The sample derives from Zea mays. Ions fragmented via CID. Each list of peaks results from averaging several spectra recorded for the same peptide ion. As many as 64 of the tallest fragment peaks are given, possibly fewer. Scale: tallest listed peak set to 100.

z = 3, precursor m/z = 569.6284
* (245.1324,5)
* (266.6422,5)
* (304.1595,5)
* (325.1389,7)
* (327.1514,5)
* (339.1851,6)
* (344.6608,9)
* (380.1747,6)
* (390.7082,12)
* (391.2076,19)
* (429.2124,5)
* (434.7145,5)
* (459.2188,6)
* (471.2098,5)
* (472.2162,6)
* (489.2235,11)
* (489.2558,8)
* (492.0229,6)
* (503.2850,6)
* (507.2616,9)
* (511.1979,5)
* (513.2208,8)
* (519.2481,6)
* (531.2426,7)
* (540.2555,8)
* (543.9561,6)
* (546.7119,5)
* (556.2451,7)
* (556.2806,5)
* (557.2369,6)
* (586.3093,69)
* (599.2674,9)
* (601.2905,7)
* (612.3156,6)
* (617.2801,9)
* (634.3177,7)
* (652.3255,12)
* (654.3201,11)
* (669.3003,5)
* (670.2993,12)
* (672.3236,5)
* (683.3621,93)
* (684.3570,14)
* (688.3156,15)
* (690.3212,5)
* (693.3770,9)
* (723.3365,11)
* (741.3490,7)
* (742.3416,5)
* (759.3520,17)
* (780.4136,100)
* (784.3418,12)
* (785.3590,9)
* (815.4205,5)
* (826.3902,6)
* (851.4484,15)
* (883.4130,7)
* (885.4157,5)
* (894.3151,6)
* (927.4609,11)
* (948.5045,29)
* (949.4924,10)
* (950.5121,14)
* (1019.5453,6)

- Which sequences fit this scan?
  ASSATAQAAPAPPPPSTGK
Chance of being right: 99%

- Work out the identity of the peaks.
  y5++ (245.1324), y8++ (390.7082), b6-H2O+ (471.2098), b6+ (489.2235), y5+ (489.2558), y6+ (586.3093), b7-H2O+ (599.2674), b7+ (617.2801), b8-H2O+ (670.2993), y7+ (683.3621), y7+ M+1 (684.3570), b8+ (688.3156), b9-H2O+ (741.3490), b9-H2O+ M+1 (742.3416), b9+ (759.3520), y8+ (780.4136), y9+ (851.4484), y10+ (948.5045), y10+ M+1 (949.4924), y11+ (1019.5453)

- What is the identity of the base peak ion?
  Peak at m/z 780.4136, assigned y8+: the last 8 residues (PPPPSTGK), charge 1+.